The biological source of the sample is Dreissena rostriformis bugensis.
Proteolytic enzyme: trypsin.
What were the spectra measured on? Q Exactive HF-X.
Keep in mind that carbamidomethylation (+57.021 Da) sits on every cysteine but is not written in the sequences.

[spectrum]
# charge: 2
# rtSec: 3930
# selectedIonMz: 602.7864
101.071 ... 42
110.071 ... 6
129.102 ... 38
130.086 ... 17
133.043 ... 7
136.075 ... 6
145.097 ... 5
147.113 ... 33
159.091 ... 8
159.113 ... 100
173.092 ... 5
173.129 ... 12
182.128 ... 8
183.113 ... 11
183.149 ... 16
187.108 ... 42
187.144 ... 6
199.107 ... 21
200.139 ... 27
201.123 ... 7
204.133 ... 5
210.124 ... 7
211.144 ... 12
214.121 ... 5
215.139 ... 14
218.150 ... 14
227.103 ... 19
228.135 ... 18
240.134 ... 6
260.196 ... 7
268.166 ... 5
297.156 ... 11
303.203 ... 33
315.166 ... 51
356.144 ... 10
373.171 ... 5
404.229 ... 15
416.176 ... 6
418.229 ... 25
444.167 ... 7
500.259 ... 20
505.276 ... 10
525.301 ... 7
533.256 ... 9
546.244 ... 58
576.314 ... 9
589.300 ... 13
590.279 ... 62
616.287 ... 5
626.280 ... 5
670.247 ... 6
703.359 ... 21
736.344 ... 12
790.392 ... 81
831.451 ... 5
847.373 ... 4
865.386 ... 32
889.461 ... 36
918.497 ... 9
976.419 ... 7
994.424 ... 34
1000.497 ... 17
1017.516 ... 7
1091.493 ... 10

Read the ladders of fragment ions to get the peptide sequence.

With a charge of 2+, the precursor at m/z 602.7864 amounts to 1203.558 Da as a neutral molecule.

Take water plus a proton (19.018) as the start and read the y series from the C-terminus:
y1 147.113: +128.095 = K
y2 218.150: +71.037 = A
y3 404.229: +186.079 = W
y4 505.276: +101.047 = T
y5 576.314: +71.038 = A
y6 736.344: +160.030 = C(+57.02)
y7 865.386: +129.042 = E
y8 994.424: +129.038 = E
MH+ - last y ion: 210.14 = a gap (could be L/I + P, in either order)

Sequence with mass gaps: <210.14>EECATWAK.

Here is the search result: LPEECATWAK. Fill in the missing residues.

- LP: calculated 210.137, observed 210.14
Calculated mass 1203.559 Da; observed 1203.558 Da.

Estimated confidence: secure
Peak labels: 129.10: y1-H2O; 130.09: y1-NH3; 133.04: imm C(cam); 147.11: y1; 159.09: imm W; 183.15: a2; 200.14: y2-H2O; 201.12: y2-NH3; 211.14: b2; 218.15: y2; 356.14: internal PEE; 404.23: y3; 505.28: y4; 546.24: y9^2+; 576.31: y5; 736.34: y6; 847.37: y7-H2O; 865.39: y7; 976.42: y8-H2O; 994.42: y8